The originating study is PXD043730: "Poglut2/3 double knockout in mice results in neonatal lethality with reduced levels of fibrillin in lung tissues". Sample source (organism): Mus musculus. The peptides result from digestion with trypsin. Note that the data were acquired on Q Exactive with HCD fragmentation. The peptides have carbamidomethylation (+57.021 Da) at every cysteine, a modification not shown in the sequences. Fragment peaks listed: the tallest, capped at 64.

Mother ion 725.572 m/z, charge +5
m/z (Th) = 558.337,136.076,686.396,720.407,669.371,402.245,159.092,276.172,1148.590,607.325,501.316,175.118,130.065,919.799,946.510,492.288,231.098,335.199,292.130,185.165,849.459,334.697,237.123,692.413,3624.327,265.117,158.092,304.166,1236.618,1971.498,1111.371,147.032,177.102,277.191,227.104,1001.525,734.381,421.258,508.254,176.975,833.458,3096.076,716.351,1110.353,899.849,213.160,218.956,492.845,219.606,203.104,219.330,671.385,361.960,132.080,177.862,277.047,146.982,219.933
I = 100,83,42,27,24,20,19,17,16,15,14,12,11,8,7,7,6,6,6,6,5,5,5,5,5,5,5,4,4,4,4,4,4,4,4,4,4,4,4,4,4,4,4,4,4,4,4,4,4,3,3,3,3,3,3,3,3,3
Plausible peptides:
1. VLAHADIPELGSIHFDKDELWTEGTYQGVNLR: fairly high
Molecular formula: C163H247N43O51
Cleavages seen: 13 of 31
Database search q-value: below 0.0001
Protein match: Matrix metalloproteinase-19 (Mmp19, Q9JHI0)
Location: 177-208
Protein's organism: Mus musculus
Order taken from the database: V1-L2, A3-H4, P8-E9, L10-L20, W21-T25, N30-L31
Peak labels:
136.076 imm(Y)
158.092 y1-NH3+
159.092 imm(W)
175.118 y1+
185.165 a2+
203.104 int TE-CO
213.160 b2+
227.104 int PE
231.098 int TE
237.123 int TY-CO
265.117 int TY
292.130 int YQ
304.166 b6++
402.245 y3+
421.258 b4+
492.288 b5+
501.316 y4+
558.337 y5+
607.325 b6+
669.371 y6-NH3+
686.396 y6+
692.413 a7+
720.407 b7+
734.381 b20+++
849.459 y7+
946.510 b9+